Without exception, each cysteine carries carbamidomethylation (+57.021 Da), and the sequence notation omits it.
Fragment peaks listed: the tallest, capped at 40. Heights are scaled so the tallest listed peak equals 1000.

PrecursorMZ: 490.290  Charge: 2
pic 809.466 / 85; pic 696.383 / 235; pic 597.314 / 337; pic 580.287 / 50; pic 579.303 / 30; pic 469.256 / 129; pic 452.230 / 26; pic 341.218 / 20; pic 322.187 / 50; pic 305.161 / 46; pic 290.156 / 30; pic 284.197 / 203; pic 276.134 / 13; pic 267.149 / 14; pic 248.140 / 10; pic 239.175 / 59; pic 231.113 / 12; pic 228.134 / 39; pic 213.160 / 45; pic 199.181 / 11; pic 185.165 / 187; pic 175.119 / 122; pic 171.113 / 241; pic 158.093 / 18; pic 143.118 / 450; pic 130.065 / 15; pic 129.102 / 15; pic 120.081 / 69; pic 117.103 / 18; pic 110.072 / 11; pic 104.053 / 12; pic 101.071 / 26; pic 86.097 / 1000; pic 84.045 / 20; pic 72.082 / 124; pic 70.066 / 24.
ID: GLLVQFFR (prob. 99%)
Modifications: none
Molecular formula: C48H74N12O10
Calculated monoisotopic mass: 978.5651 Da
Bonds covered: 6 of 7
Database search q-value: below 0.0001
Source protein: NADH dehydrogenase [ubiquinone] 1 alpha subcomplex subunit 12 (ndufa12, A0A8C4IL12)
Protein positions: 23-30
Taxon: Dicentrarchus labrax
Order not fixed by the main ion series: G1-L2
Annotation: immonium L/I (86.097); a2 (143.118); y4 (597.314); b2 (171.113); y5 (696.383); b3 (284.197); LV-CO internal (185.165); y3 (469.256); immonium V (72.082); y1 (175.119); y6 (809.466); immonium F (120.081); y4-NH3 (580.287); y2 (322.187); y2-NH3 (305.161); LV internal (213.160); VQ internal (228.134); y4-H2O (579.303); immonium Q (101.071); y3-NH3 (452.230); LVQ internal (341.218); immonium Q-NH3 (84.045); y1-NH3 (158.093); QF internal (276.134); QF-CO internal (248.140)

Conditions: Organism of origin: Dicentrarchus labrax. Experimental condition: material: liver; time: 85 days of feeding. The proteins were cleaved with trypsin. Instrument | Q Exactive.